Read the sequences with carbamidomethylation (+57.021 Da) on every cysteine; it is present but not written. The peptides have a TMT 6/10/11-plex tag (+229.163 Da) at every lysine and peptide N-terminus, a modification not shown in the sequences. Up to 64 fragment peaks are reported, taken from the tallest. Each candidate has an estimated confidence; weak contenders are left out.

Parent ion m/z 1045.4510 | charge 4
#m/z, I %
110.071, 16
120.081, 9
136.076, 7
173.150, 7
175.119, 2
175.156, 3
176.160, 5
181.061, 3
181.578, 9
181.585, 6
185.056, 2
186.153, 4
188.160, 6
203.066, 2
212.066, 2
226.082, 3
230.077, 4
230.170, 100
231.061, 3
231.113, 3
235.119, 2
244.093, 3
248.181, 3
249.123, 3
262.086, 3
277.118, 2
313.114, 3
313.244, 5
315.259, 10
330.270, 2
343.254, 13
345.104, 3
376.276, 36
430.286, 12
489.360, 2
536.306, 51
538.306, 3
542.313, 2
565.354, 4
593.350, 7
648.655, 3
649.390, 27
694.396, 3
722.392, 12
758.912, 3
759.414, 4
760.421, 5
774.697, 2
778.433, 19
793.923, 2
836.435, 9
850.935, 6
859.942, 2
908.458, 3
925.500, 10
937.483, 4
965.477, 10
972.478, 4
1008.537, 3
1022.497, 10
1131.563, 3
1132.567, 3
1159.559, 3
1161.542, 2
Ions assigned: immonium H 110.071, immonium F 120.081, immonium Y 136.076, internal-DD-28 203.066, internal-EN-18 226.082, internal-DN 230.077, tag ion 230.170, internal-DD 231.061, internal-EN 244.093, internal-EF-28 249.123, internal-NM(ox) 262.086, internal-EF 277.118, a(1) 315.259, b(1) 343.254, internal-DDN 345.104, y(1) 376.276, b(2) 430.286, y(2) 536.306, a(3) 565.354, b(3) 593.350, y(3) 649.390, a(4) 694.396, b(4) 722.392, b(9)(2+) 758.912, b(9)(2+) M+1 759.414, y(4)-18 760.421, y(4) 778.433, b(5) 836.435, b(11)-98(2+) 850.935, y(5) 925.500, a(6) 937.483, b(6) 965.477, b(13)-98(2+) 972.478, y(6)-64 1008.537, b(7) 1022.497, a(8) 1131.563, a(8) M+1 1132.567, b(8) 1159.559
ID: ISYENEGHKS(ph)DNEFDDNDDDDNM(ox)FEICK [confident, 99%]
Error: +2.4 ppm
Cleavages seen: 14 of 27
Protein: CDC73 domain-containing protein, putative (PF3D7_0520700, Q8I3Q4)
Protein positions: 607-634

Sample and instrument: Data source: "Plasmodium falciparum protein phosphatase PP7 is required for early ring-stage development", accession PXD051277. The sample analysed here came from Plasmodium falciparum 3D7. Experimental condition: strain: 3D7 DiCre PP7-HA:loxP; material: schizonts (saponin-lysed parasite pellet); medium: RPMI 1640 with Albumax II in human erythrocytes; extract: SMOAC phosphopeptide enrichment, basic reversed-phase fractionation; tmt channels: vehicle (DMSO) vs rapamycin-induced PP7 disruption, 5 each; fraction: fraction 4. Cleavage enzyme: trypsin. Instrument = Orbitrap Eclipse; fragmentation = HCD.